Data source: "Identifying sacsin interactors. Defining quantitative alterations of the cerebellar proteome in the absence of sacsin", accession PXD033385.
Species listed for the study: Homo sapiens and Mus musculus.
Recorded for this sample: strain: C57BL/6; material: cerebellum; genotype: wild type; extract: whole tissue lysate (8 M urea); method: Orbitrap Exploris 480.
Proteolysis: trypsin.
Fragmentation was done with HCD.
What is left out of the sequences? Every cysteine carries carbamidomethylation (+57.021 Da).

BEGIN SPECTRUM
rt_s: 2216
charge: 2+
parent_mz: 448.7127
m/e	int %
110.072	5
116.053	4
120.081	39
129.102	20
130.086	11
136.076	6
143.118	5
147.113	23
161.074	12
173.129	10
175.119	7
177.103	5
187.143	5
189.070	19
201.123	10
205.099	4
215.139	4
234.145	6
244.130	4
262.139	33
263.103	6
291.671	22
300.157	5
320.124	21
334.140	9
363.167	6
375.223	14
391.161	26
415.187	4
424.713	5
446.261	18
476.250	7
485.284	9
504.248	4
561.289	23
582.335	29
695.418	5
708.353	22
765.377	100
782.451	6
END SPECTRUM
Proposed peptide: MGFDAIDK
Estimated confidence: firm
Modified residues: none | Error: -0.1 ppm | Intensity explained: 71% | Backbone bonds with an ion: 7 of 7 | From protein: SURP and G-patch domain-containing protein 2 (Sugp2, Q8CH09) | Residues: 304-311 | Taxon: Mus musculus | Measured neutral mass: 895.411 Da | Order not fixed by the main ion series: none
Ions assigned: 120.081 -> Imm-F; 129.102 -> y1-H2O; 130.086 -> y1-NH3; 147.113 -> y1; 161.074 -> a2; 189.070 -> b2; 244.130 -> y2-H2O; 262.139 -> y2; 263.103 -> internal-FD; 300.157 -> internal-DAI; 320.124 -> internal-GFD; 334.140 -> internal-FDA; 375.223 -> y3; 391.161 -> internal-GFDA; 446.261 -> y4; 561.289 -> y5; 708.353 -> y6; 765.377 -> y7